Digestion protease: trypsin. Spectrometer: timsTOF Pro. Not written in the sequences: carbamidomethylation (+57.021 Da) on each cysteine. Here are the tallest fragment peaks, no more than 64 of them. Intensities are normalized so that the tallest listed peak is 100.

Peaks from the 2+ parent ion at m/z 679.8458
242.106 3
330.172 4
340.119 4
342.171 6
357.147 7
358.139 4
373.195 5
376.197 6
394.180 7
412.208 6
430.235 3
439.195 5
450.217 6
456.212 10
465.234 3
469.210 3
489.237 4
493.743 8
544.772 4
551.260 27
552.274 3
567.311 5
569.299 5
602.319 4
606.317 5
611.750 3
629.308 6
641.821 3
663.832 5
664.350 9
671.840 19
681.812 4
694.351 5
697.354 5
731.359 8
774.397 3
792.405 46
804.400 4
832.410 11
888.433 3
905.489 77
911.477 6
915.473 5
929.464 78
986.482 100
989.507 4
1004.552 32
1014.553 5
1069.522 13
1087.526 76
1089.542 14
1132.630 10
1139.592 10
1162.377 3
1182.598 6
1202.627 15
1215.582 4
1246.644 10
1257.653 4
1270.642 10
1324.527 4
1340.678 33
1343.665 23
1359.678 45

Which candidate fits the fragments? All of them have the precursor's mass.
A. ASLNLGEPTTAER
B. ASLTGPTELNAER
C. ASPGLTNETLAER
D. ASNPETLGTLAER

Answer: B

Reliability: 99%
Annotated peaks: y(4) = 489.237 | y(5) = 602.319 | y(6) = 731.359 | y(7) = 832.410 | y(8) = 929.464 | y(8)++ = 465.234 | y(9) = 986.482 | y(9)++ = 493.743 | y(10) = 1087.526 | y(10)-H2O = 1069.522 | y(11)-H2O = 1182.598